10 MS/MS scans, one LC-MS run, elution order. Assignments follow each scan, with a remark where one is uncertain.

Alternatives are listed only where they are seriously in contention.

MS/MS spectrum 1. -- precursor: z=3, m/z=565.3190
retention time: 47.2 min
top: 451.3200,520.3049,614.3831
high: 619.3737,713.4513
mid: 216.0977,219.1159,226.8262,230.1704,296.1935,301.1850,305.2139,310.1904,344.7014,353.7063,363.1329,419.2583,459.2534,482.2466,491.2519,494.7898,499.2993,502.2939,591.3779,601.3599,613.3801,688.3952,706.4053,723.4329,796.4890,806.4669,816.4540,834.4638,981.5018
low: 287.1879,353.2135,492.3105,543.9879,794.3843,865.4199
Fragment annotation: int. SQ at 216.10 | tag ion at 305.21 | int. SQM[+15.9949] at 363.13 | b1 at 419.26 | y1 at 451.32 | a2 at 492.31 | b2-H2O at 502.29 | b2 at 520.30 | precursor-CH4SO+++ at 543.99 | a3 at 591.38 | b3-H2O at 601.36 | y2 at 614.38 | b3 at 619.37 | b4-H2O at 688.40 | b4 at 706.41 | y3 at 713.45 | y4-CH4SO at 796.49 | a5 at 806.47 | b5-H2O at 816.45 | b5 at 834.46 | b6 at 981.50
First choice: [+304.2071]-NTVSQM[+15.9949]VYK[+304.2071]
Assignment confidence: 99%
Other possibilities: -
Calculated monoisotopic mass: 1692.9366 Da | Share of listed intensity explained: 75% | Bonds covered: 8 of 8 | Measured neutral mass: 1692.935 Da | Order not shown by the fragments: none

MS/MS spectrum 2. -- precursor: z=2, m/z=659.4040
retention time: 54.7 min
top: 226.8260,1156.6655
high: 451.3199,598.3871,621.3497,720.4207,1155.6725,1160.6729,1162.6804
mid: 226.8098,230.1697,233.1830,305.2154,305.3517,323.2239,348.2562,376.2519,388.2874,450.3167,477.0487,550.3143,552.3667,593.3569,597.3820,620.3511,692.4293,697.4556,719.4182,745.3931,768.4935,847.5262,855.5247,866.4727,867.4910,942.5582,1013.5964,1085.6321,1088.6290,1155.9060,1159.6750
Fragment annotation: tag ion at 305.22 | a1 at 348.26 | b1 at 376.25 | y1 at 451.32 | b3 at 550.31 | a4 at 593.36 | y2 at 598.39 | b4 at 621.35 | a5 at 692.43 | y3 at 697.46 | b5 at 720.42 | y4 at 768.49 | y5 at 855.52 | b6 at 867.49 | y6 at 942.56
First choice: [+304.2071]-ASSAVFK[+304.2071]
Assignment confidence: 99%
Other possibilities: -
Calculated monoisotopic mass: 1316.7949 Da | Share of listed intensity explained: 40% | Bonds covered: 6 of 6 | Measured neutral mass: 1316.793 Da | Order not shown by the fragments: none

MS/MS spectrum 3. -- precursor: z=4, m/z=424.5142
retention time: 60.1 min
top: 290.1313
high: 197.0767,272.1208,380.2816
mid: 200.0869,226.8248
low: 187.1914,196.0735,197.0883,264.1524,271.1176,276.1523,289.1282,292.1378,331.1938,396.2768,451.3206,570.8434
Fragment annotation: y9++ at 570.84
First choice: [+304.2071]-HLNRLEQVLIR
Assignment confidence: 60%
Other possibilities: -
Measured neutral mass: 1694.028 Da

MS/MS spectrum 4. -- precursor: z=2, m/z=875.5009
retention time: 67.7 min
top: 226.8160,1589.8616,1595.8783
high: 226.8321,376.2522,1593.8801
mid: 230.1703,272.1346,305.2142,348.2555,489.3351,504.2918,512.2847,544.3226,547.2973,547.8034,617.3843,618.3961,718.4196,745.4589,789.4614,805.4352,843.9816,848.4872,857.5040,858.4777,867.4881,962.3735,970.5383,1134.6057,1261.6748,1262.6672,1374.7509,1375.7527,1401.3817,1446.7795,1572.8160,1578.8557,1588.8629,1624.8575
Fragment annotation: y2-NH3 at 272.13 | tag ion at 305.21 | a1 at 348.26 | b1 at 376.25 | b2 at 489.34 | y5 at 544.32 | b3 at 617.38 | y9 at 970.54 | y11 at 1261.67 | y12 at 1374.75
First choice: [+304.2071]-AIQYNQAIAALNR
Assignment confidence: 90%
Other possibilities: -
Calculated monoisotopic mass: 1748.9858 Da | Share of listed intensity explained: 18% | Bonds covered: 5 of 12 | Measured neutral mass: 1748.987 Da | Order not shown by the fragments: N5-I8, A9-R13

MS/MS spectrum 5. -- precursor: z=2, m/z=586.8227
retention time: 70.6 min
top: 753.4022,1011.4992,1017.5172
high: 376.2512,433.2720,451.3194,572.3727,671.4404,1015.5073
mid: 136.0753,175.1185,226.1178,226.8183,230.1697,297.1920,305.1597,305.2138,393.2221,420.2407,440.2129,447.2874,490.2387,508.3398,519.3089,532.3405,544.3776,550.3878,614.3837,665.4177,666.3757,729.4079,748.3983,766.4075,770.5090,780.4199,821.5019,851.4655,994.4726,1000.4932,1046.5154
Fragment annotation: y1 at 175.12 | y2-NH3 at 305.16 | tag ion at 305.21 | y3 at 393.22 | b1 at 420.24 | y4-NH3 at 490.24 | b2 at 519.31 | b3 at 666.38 | y6 at 753.40 | b4 at 780.42
First choice: [+304.2071]-DVFNAFR
Assignment confidence: 99%
Other possibilities: -
Calculated monoisotopic mass: 1171.6310 Da | Share of listed intensity explained: 26% | Bonds covered: 5 of 6 | Measured neutral mass: 1171.631 Da | Order not shown by the fragments: A5-F6
Looks chimeric with: [+304.2071]-APVVVPAGVDVK[+304.2071] [z=3] - y1 at 451.32 | y2 at 550.39 | b3 at 572.37 | y3 at 665.42 | b4 at 671.44 | b5 at 770.51 | y5 at 821.50

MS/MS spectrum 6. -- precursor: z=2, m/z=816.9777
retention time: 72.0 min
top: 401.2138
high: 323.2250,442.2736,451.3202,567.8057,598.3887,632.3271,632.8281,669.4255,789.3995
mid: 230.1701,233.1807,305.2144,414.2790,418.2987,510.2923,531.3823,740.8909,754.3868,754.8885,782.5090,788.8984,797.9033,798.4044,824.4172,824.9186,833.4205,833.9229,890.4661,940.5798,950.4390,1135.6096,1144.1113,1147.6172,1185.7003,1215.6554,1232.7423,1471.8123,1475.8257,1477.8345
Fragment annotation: tag ion at 305.21 | y3 at 401.21 | b1 at 418.30 | b2 at 531.38 | y11 at 1215.66 | b9 at 1232.74
First choice: [+304.2071]-IIITSATIDPER
Assignment confidence: 90%
Other possibilities: -
Calculated monoisotopic mass: 1631.9419 Da | Share of listed intensity explained: 20% | Bonds covered: 3 of 11 | Measured neutral mass: 1631.941 Da | Order not shown by the fragments: I3-D9, P10-R12

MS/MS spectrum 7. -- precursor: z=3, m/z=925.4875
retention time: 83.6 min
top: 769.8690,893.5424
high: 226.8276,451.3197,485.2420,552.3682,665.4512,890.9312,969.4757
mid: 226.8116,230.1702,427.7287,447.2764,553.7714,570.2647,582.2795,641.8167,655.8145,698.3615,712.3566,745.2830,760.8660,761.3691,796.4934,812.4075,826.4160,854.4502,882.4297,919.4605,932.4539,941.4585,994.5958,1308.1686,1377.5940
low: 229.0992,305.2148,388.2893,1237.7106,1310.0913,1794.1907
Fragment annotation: int. PM at 229.10 | tag ion at 305.21 | b4++ at 427.73 | y5++ at 447.28 | y1 at 451.32 | b5++ at 485.24 | y2 at 552.37 | b6++ at 553.77 | b7++ at 582.28 | b8++ at 655.81 | y3 at 665.45 | b9++ at 712.36 | b10-H2O++ at 760.87 | b10-NH3++ at 761.37 | b10++ at 769.87 | y4 at 796.49 | b11++ at 826.42 | b4 at 854.45 | b12-NH3++ at 882.43 | b12++ at 890.93 | y5 at 893.54 | b13-H2O++ at 932.45 | b13++ at 941.46 | b5 at 969.48 | y6 at 994.60
First choice: [+304.2071]-RFMDDHGFLDIETPMLTK[+304.2071]
Assignment confidence: 99%
Other possibilities: -
Calculated monoisotopic mass: 2773.4428 Da | Share of listed intensity explained: 78% | Bonds covered: 14 of 17 | Measured neutral mass: 2773.441 Da | Order not shown by the fragments: R1-D4

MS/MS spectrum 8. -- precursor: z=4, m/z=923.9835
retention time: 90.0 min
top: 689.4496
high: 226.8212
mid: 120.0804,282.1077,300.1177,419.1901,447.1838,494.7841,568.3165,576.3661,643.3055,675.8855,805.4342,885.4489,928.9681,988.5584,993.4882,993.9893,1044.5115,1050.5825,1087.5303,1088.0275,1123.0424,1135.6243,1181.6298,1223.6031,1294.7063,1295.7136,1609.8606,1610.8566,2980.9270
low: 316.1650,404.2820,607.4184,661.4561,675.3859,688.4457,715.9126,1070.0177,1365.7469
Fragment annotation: imm(F) at 120.08 | int. PSD-H2O at 282.11 | int. PSD at 300.12 | int. PFA at 316.17 | b1 at 404.28 | int. PSDF at 447.18 | b3 at 576.37 | y2 at 607.42 | a4 at 661.46 | b4 at 689.45 | y11++ at 805.43 | y12++ at 885.45 | y13++ at 928.97 | b7 at 988.56 | y14++ at 993.49 | y14++ 13C at 993.99 | y6 at 1050.58 | y16++ at 1087.53 | y16++ 13C at 1088.03 | y17++ at 1123.04 | b8 at 1135.62 | y7 at 1181.63 | y8 at 1294.71 | y8 13C at 1295.71 | y9 at 1365.75 | y11 at 1609.86 | y11 13C at 1610.86
First choice: [+304.2071]-VTAIPSDFITVASTESC[+57.0215]PFAIMANEEK[+304.2071]R
Assignment confidence: 99%
Other possibilities: -
Calculated monoisotopic mass: 3691.9087 Da | Share of listed intensity explained: 76% | Bonds covered: 16 of 27 | Measured neutral mass: 3691.905 Da | Order not shown by the fragments: T2-A3, P5-D7, I9-V11, S13-T14, P18-F19, A23-E26, K27-R28

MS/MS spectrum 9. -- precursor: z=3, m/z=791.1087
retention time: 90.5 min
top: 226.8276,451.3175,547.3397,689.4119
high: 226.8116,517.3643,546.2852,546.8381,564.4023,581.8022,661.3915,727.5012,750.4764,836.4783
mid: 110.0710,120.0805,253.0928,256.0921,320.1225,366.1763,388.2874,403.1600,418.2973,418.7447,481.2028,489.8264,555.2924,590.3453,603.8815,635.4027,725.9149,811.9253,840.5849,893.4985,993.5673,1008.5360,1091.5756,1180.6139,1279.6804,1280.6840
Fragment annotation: imm(F) at 120.08 | int. FGD at 320.12 | b1 at 418.30 | y1 at 451.32 | y2 at 564.40 | b3 at 590.35 | b4 at 689.41 | y3 at 750.48 | b5 at 836.48 | b6 at 893.50 | y5 at 993.57 | b7 at 1008.54 | b8-H2O at 1091.58 | b9 at 1180.61 | b10 at 1279.68 | b10 13C at 1280.68
First choice: [+304.2071]-IDGVFGDTAVVNEWLK[+304.2071]
Assignment confidence: 99%
Other possibilities: -
Calculated monoisotopic mass: 2370.3080 Da | Share of listed intensity explained: 46% | Bonds covered: 12 of 15 | Measured neutral mass: 2370.304 Da | Order not shown by the fragments: D2-G3, T8-A9, N12-E13

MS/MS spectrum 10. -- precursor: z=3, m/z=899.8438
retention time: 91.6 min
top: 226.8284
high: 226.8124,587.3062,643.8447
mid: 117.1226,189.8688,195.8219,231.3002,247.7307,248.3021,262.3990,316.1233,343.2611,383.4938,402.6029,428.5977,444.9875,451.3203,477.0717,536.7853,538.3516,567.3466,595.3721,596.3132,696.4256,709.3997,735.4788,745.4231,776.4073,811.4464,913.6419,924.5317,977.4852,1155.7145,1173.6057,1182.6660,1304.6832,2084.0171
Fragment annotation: y1 at 451.32 | y2 at 538.35 | y3 at 595.37 | y4 at 696.43 | b4 at 776.41 | y5 at 811.45 | y6 at 924.53 | b7 at 977.49 | b9-H2O at 1173.61
First choice: [+304.2071]-NVEEGGSLTIIATALIDTGSK[+304.2071]
Assignment confidence: 90%
Other possibilities: -
Calculated monoisotopic mass: 2696.5093 Da | Share of listed intensity explained: 19% | Bonds covered: 8 of 20 | Measured neutral mass: 2696.510 Da | Order not shown by the fragments: N1-E4, G5-S7, L8-L15

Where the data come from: The digest was prepared with trypsin. Acquisition was done on Orbitrap Fusion Lumos.